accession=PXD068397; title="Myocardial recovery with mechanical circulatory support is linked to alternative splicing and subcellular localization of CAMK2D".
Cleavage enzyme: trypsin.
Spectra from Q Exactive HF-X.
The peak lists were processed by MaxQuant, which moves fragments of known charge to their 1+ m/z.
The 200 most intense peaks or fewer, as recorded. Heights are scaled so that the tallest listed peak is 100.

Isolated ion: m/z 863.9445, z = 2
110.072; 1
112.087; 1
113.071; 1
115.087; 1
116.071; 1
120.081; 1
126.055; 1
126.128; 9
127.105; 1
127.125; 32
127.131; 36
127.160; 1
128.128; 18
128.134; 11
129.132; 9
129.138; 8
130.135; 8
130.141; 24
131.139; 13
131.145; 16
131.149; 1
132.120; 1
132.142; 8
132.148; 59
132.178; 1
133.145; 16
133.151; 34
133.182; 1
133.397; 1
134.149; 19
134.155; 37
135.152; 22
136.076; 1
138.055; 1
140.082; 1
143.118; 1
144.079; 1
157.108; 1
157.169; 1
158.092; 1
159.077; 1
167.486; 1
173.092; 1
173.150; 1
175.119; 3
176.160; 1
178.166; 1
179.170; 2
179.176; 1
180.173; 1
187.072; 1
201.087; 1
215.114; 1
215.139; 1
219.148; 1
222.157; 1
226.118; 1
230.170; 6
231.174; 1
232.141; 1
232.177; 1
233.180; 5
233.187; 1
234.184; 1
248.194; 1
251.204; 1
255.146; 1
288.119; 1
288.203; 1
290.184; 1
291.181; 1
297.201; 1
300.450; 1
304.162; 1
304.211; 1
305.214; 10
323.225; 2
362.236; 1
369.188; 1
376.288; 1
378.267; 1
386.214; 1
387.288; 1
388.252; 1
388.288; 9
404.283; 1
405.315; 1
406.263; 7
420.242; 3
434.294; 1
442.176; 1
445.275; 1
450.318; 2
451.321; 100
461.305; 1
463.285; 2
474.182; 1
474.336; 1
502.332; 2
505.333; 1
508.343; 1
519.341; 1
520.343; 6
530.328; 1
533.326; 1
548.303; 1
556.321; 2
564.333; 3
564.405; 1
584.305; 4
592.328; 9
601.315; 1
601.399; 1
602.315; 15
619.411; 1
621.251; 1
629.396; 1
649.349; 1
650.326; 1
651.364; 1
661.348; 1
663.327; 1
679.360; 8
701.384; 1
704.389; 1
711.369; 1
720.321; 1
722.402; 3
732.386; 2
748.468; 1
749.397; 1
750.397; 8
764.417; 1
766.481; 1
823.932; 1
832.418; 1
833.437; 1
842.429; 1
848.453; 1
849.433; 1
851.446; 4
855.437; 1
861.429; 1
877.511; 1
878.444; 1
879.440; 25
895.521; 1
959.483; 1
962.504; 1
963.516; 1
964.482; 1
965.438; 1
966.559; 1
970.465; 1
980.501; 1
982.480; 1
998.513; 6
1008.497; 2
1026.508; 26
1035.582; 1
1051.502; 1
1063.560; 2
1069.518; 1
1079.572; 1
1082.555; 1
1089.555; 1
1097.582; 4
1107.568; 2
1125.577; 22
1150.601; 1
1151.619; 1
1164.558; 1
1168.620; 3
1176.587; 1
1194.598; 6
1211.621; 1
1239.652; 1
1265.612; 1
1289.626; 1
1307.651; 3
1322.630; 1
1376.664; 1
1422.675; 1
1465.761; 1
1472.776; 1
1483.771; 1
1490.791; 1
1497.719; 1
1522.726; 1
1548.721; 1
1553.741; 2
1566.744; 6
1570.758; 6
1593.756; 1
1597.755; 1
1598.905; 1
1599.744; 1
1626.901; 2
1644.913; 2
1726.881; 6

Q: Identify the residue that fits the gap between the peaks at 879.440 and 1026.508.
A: The spacing comes out at 147.068. That corresponds to phenylalanine (F), residue mass 147.068.

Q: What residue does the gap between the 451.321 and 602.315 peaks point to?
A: Gap 150.994: cysteine (C) with trioxidation, residue mass 150.994.

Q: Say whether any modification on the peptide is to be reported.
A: Yes. Present: a TMTpro tag on the N-terminus, trioxidation on C9 and a TMTpro tag on K10.

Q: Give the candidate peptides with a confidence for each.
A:
- (+304.21)-TGESAEFVC(+47.98)K(+304.21) [0.90]

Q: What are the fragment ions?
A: immonium F 120.081; reporter ion 126.128; reporter ion 127.125; reporter ion 127.131; reporter ion 128.128; reporter ion 128.134; reporter ion 129.132; reporter ion 129.138; reporter ion 130.135; reporter ion 130.141; reporter ion 131.139; reporter ion 131.145; reporter ion 131.149; reporter ion 132.142; reporter ion 132.148; reporter ion 133.145; reporter ion 133.151; reporter ion 134.149; reporter ion 134.155; reporter ion 135.152; int(SA) 159.077; int(AE-CO) 173.092; int(GE) 187.072; int(AE) 201.087; int(ESA) 288.119; whole tag 305.214; a1 378.267; b1 406.263; y1-NH3 434.294; b2-H2O 445.275; y1 451.321; b2 463.285; a3 564.333; y2-H2O 584.305; b3 592.328; y2 602.315; a4 651.364; b4-H2O 661.348; b4 679.360; y3 701.384; a5 722.402; b5-H2O 732.386; b5 750.397; y4 848.453; a6 851.446; parent-NH3++ 855.437; b6-H2O 861.429; b6 879.440; y5-H2O 959.483; a7 998.513; b7-H2O 1008.497; b7 1026.508; a8 1097.582; b8-H2O 1107.568; b8 1125.577; parent 1726.881

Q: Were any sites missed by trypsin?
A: Missed sites: 0.

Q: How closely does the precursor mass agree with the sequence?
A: The m/z calculates to 863.9443, so the error is +0.2 ppm.

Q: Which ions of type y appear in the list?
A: y1, y2, y3 and y4.